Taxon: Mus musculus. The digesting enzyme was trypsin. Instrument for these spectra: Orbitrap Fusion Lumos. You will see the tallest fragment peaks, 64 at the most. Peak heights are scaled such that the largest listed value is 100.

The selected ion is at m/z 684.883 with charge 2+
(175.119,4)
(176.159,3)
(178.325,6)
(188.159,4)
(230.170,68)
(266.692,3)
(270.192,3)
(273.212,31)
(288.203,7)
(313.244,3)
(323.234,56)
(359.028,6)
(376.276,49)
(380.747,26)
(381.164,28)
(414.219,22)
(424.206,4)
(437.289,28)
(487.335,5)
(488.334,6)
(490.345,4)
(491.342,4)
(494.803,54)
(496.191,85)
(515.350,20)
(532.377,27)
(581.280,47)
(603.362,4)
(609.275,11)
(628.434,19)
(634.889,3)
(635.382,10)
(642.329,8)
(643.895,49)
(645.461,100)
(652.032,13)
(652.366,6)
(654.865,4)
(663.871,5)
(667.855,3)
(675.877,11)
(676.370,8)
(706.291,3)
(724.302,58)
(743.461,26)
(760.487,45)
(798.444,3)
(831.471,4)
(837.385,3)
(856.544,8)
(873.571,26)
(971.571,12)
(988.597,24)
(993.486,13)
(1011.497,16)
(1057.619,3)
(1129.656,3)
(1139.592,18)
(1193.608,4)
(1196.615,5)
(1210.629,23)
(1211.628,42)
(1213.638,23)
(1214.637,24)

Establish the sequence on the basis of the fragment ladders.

Since the precursor at m/z 684.883 has charge 2+, its neutral mass is 1367.751 Da.

The y series goes from the C-terminus, and its starting value is water plus a proton (19.018):
y1 376.276: +357.258 = K(+229.16)
y2 532.377: +156.101 = R
y3 645.461: +113.084 = L/I
y4 760.487: +115.026 = D
y5 873.571: +113.084 = L/I
y6 988.597: +115.026 = D
Remainder from the last y ion to MH+: 380.16 = C(+47.98) with the terminal +229.16

b ions, from the N-terminus, starting at a proton (1.007):
b1 381.164: +380.157 = C(+47.98) with the terminal +229.16
b2 496.191: +115.027 = D
b3 609.275: +113.084 = L/I
b4 724.302: +115.027 = D
b5 837.385: +113.083 = L/I
b6 993.486: +156.101 = R
End of the b ladder to MH+ - H2O: 357.26 = K(+229.16)

The assignment is [+229.1629]-C[+47.9847]DIDIRK[+229.1629], and calculation gives its mass as 1367.748 Da. The masses do not tell L from I, so that choice is not read from the ladders.

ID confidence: 0.90
Peak identities: 376.276: y1; 532.377: y2; 645.461: y3; 760.487: y4; 380.747: y4++; 873.571: y5; 437.289: y5++; 988.597: y6; 494.803: y6++; 381.164: b1; 496.191: b2; 609.275: b3; 724.302: b4; 837.385: b5; 993.486: b6; 515.350: y2-NH3; 628.434: y3-NH3; 743.461: y4-NH3; 856.544: y5-NH3; 971.571: y6-NH3; 706.291: b4-H2O; 581.280: a3; 675.877: prec-H2O++; 676.370: prec-NH3++; 270.192: IR internal; 230.170: intact tag